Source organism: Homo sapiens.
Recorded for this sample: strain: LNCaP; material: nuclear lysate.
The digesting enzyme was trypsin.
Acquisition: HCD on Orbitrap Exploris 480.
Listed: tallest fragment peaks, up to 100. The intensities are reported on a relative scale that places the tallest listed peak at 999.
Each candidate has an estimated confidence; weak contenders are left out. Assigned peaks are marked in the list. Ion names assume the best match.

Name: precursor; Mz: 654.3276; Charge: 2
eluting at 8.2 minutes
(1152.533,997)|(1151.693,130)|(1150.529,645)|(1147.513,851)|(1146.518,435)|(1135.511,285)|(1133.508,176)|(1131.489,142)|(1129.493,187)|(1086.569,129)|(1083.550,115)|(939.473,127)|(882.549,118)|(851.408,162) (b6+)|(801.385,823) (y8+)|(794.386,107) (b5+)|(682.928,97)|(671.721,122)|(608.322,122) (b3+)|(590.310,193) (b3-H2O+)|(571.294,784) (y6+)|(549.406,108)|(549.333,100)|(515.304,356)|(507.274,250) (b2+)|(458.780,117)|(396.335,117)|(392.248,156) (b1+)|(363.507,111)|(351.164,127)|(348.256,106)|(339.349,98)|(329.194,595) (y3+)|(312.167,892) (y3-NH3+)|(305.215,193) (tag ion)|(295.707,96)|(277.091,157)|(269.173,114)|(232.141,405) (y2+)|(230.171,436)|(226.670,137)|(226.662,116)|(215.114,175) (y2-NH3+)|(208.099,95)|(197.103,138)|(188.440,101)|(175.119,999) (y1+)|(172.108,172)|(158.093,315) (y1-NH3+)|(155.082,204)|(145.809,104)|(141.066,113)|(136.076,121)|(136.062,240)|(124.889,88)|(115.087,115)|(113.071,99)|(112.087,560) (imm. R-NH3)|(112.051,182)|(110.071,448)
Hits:
1. [TMTpro]-SDTEGGQPGR: 99%
Molecular formula: C46[13C]7H87N15[15N]2O21 | Monoisotopic mass: 1306.6438 Da | Precursor error: -2.4 ppm | Explained intensity: 43% | Protein's organism: Homo sapiens | Measured neutral mass: 1306.641 Da | Cleavage: one end was not made by the enzyme